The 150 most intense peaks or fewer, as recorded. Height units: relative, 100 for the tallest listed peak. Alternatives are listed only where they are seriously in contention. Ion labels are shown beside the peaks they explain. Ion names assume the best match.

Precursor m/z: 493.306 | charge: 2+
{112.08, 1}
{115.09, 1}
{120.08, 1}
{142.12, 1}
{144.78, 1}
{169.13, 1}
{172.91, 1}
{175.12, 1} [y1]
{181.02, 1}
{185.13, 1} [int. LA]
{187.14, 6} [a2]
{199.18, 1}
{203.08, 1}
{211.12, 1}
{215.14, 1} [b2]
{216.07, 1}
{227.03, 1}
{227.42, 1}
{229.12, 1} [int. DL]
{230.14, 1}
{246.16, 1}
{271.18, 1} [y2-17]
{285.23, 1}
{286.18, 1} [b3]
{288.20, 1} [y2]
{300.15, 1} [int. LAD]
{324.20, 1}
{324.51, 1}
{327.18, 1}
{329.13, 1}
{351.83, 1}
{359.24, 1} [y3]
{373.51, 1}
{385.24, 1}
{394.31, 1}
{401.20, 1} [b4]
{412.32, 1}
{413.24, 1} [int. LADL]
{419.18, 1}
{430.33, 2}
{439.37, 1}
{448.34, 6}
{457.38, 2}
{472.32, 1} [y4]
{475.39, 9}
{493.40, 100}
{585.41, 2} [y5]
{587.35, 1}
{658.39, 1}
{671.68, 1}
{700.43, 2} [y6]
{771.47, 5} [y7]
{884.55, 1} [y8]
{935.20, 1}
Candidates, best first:
1. TLADLLALR (prob. 0.80)
2. anything else (prob. 0.20)
Observed mass: 984.597 Da

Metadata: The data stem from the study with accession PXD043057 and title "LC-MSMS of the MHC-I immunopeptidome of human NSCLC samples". Species sampled: Homo sapiens. Conditions of this sample: material: lung tumor tissue; clinical group: non-small cell lung carcinoma; extract: MHC class I immunoprecipitation (W6/32), eluted peptides. The analysis was done without digesting the sample with a protease. The spectra were recorded on orbitrap.